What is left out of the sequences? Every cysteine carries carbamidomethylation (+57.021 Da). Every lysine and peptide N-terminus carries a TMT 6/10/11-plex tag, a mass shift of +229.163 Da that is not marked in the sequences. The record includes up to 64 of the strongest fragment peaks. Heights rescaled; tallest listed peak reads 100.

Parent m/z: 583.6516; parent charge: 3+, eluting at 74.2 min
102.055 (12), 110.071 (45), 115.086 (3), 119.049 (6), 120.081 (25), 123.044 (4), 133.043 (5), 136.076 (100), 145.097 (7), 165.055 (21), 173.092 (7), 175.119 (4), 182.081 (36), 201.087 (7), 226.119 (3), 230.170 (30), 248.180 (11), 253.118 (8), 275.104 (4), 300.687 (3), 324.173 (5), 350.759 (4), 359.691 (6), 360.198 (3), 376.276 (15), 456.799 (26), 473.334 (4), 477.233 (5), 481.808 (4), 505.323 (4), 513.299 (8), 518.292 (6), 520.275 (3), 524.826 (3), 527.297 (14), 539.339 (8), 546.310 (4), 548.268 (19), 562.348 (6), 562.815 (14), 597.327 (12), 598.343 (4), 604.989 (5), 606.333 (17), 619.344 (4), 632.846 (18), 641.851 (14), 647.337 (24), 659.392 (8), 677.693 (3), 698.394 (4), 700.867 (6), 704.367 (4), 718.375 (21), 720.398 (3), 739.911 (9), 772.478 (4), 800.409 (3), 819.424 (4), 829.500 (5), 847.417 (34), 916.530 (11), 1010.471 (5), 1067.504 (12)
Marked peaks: 182.081: y1+, 253.118: y2+, 546.310: b4+, 659.392: b5+, 772.478: b6+, 829.500: b7+, 916.530: b8+, 527.297: b9++, 562.815: b10++, 606.333: b11++, 641.851: b12++, 698.394: b13++, 520.275: y5-H2O+, 518.292: b9-H2O++, 597.327: b11-H2O++, 632.846: b12-H2O++, 739.911: b14-H2O++, 145.097: int(TA-CO), 173.092: int(TA), 110.071: imm(H), 136.076: imm(Y), 230.170: cleaved tag
Putative peptide: ATSGLLGSHASAITAY [firm, 99%]
Intensity explained: 51%; Backbone bonds with an ion: 12 of 15; Peptide ends: one end was not made by the enzyme; Order not shown by the fragments: A1-G4

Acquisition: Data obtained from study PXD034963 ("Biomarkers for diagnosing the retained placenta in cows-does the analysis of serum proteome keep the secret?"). Sample organism: Bos taurus. The study asked whether the serum proteome of dairy cows reveals biomarkers of retained placenta. Serum collected 12-24 h after calving from 9 cows with retained placenta and 6 with physiologic puerperium was compared by TMT-labelled LC-MS/MS, with each run holding five samples plus a pooled internal standard. Experimental condition: material: serum; time: 12-24 h after calving; mixed groups: retained placenta and physiologic puerperium samples plus pooled internal standard. The protease used was trypsin. Instrument for these spectra: Q Exactive.